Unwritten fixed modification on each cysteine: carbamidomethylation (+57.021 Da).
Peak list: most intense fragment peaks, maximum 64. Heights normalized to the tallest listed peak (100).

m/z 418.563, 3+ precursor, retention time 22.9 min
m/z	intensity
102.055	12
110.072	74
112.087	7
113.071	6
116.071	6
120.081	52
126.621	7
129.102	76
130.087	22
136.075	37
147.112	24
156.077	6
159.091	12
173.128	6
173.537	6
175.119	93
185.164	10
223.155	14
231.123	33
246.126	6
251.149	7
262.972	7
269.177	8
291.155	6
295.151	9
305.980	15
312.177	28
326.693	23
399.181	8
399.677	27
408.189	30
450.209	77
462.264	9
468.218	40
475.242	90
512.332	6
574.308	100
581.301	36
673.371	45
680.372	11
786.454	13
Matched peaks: y1 (175.119); y2 (312.177); y3 (475.242); y4 (574.308); y5 (673.371); y6 (786.454); y7^2+ (462.264); b4 (468.218); b5 (581.301); b5^2+ (291.155); b6 (680.372); y2-NH3 (295.151); b4-H2O (450.209); internal-HI-CO (223.155); internal-HI (251.149); immonium H (110.072); immonium R-NH3 (112.087); immonium Y (136.075)
Proposed sequence: DSKHIVVYHR (confidence 0.99)
Formula: C56H88N18O15; Bond coverage: 7 of 9; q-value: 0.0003; Species: Homo sapiens

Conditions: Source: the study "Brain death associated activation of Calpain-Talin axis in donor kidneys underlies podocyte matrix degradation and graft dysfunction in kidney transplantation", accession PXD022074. The specimen is from Homo sapiens. Sample conditions: run type: fraction series; material: kidney cortex biopsy, pooled; fraction: gel slice 10. Digestion: trypsin. Measurements were performed with Q Exactive HF as the instrument.